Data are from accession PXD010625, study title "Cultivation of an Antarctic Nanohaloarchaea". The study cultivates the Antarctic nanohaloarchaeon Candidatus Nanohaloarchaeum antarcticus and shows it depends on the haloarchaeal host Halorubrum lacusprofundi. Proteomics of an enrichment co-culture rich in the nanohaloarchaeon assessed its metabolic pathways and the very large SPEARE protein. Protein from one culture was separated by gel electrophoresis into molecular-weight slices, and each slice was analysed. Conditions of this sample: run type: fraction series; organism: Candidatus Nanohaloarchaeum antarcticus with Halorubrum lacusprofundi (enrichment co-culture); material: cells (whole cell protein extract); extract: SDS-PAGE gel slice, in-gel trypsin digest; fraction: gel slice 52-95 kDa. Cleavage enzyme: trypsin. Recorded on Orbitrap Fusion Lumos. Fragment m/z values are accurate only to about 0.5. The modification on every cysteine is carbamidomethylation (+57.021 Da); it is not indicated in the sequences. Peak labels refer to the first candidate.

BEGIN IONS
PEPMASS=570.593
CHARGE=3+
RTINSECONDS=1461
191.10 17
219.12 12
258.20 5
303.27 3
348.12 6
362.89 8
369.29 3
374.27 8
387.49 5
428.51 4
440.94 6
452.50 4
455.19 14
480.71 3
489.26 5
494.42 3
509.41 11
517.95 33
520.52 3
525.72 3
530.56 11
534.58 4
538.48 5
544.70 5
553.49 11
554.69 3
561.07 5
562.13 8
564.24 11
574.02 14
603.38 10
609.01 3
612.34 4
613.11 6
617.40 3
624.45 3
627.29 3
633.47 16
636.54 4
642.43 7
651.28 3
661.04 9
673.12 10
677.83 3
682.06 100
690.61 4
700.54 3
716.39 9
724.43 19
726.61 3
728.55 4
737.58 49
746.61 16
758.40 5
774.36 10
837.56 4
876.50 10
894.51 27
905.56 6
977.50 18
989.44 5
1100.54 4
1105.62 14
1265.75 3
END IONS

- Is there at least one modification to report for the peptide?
  Negative.

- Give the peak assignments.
    303.27 y3 +GVK
  374.27 y4 +A
  603.38 y6 +ND
  716.39 y7 +I
  876.50 y8 +C
  977.50 y9 +T
  1105.62 y10 +K
  553.49 y10++
  1265.75 y11 +C
  633.47 y11++
  682.06 y12++ +P
  455.19 y12+++
  746.61 y13++ +E
  219.12 b2 +SM
  348.12 b3 +E
  737.58 y13-H2O++
  191.10 a2

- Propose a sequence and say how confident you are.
  SMEPCKTCINDAGVK
Assignment confidence: 99%

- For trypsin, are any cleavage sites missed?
  1: after K6.

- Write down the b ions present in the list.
  b2 and b3.

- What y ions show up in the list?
  y3, y4, y6, y7, y8, y9, y10, y11, y12 and y13.

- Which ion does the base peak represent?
  m/z 682.06: y12++, the last 12 residues (PCKTCINDAGVK), charge 2+.